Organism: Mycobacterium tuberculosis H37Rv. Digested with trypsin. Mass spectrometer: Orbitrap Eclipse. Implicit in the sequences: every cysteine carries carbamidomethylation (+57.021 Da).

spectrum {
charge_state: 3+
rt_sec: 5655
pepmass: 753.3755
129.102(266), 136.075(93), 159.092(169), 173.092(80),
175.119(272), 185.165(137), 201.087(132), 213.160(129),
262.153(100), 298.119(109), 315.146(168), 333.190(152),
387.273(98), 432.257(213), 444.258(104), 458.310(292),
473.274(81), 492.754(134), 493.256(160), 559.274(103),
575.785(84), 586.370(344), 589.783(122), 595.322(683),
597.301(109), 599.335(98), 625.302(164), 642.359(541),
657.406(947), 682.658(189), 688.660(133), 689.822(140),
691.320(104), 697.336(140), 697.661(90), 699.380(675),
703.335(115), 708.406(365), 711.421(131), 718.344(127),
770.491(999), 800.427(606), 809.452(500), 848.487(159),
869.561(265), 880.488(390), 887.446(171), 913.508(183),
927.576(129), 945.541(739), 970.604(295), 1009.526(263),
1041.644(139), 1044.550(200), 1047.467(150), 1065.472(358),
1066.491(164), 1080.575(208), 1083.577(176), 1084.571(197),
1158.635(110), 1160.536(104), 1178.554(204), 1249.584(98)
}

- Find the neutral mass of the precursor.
  2257.105 Da, calculated as (m/z − 1.00728) × 3.

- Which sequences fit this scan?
  EDM(ox)IRPSYGLAEATLYVASR (confidence 0.99)

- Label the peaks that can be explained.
  175.119 → y1
262.153 → y2
333.190 → y3
432.257 → y4
595.322 → y5
708.406 → y6
809.452 → y7
880.488 → y8
1009.526 → y9
1080.575 → y10
1065.472 → b9
1178.554 → b10
589.783 → b10(2+)
1249.584 → b11
625.302 → b11(2+)
689.822 → b12(2+)
597.301 → b5-CH4SO
1047.467 → b9-H2O
1160.536 → b10-H2O
136.075 → immonium Y

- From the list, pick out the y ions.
  y1, y2, y3, y4, y5, y6, y7, y8, y9 and y10.